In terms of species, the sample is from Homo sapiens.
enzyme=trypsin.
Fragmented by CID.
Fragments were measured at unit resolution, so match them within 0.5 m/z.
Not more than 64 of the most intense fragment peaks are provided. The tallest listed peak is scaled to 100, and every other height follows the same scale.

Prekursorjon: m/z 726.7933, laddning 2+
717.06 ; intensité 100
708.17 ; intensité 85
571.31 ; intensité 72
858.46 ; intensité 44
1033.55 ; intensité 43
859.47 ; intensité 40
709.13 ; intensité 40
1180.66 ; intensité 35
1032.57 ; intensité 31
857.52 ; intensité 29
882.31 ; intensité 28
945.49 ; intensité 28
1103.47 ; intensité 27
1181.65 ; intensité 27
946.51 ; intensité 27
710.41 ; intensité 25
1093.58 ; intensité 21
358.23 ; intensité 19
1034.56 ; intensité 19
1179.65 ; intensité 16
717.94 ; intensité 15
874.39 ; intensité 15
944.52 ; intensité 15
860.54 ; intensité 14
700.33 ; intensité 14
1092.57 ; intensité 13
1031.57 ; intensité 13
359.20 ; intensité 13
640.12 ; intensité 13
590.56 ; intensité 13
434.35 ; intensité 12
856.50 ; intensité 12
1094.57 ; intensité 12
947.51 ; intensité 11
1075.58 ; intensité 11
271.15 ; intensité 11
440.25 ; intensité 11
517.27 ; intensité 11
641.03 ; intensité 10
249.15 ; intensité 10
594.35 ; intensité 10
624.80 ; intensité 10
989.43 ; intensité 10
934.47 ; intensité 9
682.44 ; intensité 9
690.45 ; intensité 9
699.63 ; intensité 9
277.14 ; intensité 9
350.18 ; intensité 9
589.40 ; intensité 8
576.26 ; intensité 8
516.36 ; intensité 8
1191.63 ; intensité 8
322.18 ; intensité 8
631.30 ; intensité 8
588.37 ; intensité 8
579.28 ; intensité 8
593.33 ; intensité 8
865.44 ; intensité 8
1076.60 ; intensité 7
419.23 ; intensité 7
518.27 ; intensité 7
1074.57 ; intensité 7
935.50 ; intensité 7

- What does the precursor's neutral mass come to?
  1451.572 Da, where the mass equals 2 times (m/z − 1.00728).

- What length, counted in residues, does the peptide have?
  The peptide is 11 residues long.

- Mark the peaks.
  y5 = 571.31, y6 = 700.33, y7 = 874.39, y8 = 989.43, y9 = 1103.47, b2 = 350.18, b4 = 579.28, b6 = 882.31, b6-17 = 865.44, a2 = 322.18

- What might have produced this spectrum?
  YWNDC(pam)EPPDSR
P(correct): 0.90

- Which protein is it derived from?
  Histidine-rich glycoprotein (HRG, P04196), residues 85 to 95.

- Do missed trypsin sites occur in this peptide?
  Missed cleavages: none.

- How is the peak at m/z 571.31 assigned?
  Ion: y5. m/z: 571.31. Corresponds to the last 5 residues (PPDSR), charge 1+.

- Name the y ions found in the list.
  y5, y6, y7, y8 and y9.